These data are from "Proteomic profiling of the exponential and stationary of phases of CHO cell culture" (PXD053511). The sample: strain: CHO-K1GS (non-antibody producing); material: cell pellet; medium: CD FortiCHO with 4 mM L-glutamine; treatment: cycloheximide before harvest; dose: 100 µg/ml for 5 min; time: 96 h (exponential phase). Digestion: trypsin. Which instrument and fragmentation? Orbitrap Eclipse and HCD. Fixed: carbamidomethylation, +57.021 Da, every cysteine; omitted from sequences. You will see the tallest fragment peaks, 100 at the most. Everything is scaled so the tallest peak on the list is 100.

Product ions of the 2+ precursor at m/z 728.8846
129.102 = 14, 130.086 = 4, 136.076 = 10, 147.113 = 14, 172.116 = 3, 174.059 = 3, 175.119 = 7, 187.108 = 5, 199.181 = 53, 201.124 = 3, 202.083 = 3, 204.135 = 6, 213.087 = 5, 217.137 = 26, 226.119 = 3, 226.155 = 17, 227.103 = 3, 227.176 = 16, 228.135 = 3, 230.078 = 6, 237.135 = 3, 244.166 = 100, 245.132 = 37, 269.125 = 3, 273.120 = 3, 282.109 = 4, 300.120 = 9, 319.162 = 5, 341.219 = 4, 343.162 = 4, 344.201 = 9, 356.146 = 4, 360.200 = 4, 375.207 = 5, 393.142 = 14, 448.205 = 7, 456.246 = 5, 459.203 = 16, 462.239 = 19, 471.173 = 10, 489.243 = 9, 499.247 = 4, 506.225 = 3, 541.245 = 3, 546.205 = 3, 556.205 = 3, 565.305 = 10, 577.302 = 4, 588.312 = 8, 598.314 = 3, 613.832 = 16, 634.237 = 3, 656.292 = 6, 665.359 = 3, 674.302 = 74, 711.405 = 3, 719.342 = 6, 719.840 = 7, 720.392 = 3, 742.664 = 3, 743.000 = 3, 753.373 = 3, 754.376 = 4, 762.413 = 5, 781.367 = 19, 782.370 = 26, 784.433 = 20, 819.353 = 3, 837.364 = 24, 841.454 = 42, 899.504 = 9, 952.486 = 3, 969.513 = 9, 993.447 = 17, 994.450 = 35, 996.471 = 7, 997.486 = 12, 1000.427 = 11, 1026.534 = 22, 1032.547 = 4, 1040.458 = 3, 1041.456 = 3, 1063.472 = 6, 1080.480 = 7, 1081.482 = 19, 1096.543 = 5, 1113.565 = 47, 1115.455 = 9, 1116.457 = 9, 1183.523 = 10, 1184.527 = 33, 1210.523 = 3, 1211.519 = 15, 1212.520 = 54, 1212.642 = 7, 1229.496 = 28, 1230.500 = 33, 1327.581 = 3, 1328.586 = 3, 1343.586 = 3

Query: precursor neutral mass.
The m/z less the proton mass (1.00728), all multiplied by 2, is 1455.755 Da.

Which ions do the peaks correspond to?
175.119	y(1)
217.137	a(2)
245.132	b(2)
273.120	internal SGQ
343.162	internal VEN
344.201	b(3)
360.200	y(3)
489.243	y(4)
588.312	y(5)
598.314	y(12)-NH3^2
784.433	y(7)
841.454	y(8)
952.486	y(9)-NH3
969.513	y(9)
1026.534	y(10)
1096.543	y(11)-NH3
1113.565	y(11)
1212.642	y(12)

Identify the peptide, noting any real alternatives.
MLVSGQGPVVENAR (0.99)
Probable co-eluting peptide: IINDYYPEEDGK, charge 2, m/z 728.34; its peaks: y(1) 147.113, y(2) 204.135, b(2) 227.176, y(3) 319.162, b(3) 341.219, y(4) 448.205, b(4) 456.246, y(6) 674.302, b(6) 782.370, y(7) 837.364, y(8) 1000.427, y(9) 1115.455, y(10) 1229.496